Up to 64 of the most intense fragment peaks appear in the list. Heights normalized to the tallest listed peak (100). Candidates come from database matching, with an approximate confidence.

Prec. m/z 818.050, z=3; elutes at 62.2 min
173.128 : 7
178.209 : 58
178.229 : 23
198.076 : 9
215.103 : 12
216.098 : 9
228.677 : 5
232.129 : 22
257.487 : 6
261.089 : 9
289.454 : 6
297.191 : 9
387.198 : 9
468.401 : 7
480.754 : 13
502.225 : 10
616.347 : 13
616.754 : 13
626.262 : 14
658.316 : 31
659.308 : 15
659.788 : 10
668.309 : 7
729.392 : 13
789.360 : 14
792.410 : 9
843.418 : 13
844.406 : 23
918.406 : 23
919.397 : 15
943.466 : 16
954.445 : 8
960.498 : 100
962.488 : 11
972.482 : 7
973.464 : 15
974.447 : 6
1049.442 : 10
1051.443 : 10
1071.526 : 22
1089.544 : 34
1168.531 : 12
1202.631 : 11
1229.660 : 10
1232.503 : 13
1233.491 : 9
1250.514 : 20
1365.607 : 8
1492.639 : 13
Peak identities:
m/z 960.50: y9
m/z 1089.54: y10
m/z 658.32: b6
m/z 918.41: b8
m/z 232.13: y2
m/z 1071.53: y10-H2O
m/z 1250.51: b11
m/z 943.47: y9-NH3
m/z 789.36: b7
m/z 616.75: b11-H2O++
m/z 1232.50: b11-H2O
m/z 480.75: y9++
m/z 1492.64: b13
m/z 215.10: y2-NH3
m/z 1202.63: y11
m/z 502.23: b4
m/z 1049.44: b9
m/z 297.19: int PAK
m/z 1233.49: b11-NH3
m/z 261.09: int ME
m/z 792.41: y7
m/z 387.20: b3
m/z 216.10: int TN
Best candidate: SGK(gg)DGVMEMNSIEPAKETTTNV, 99%
Elemental formula: C99H166N28O40S2
Bonds covered: 11 of 21
Protein: Solute carrier family 2, facilitated glucose transporter member 3 (SLC2A3, P11169)
Precursor neutral mass: 2451.128 Da

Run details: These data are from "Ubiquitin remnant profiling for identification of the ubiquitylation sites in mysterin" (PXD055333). Source organism: Homo sapiens. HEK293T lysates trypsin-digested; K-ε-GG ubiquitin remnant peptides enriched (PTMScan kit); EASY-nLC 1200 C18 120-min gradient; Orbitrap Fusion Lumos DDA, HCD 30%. Sample conditions: strain: HEK293T; material: cells; genotype: mysterin RING finger mutant (H4014N) overexpression; extract: K-ε-GG ubiquitin remnant peptide enrichment. The protease used was trypsin. Precursors were fragmented using HCD; instrument: Orbitrap Fusion Lumos.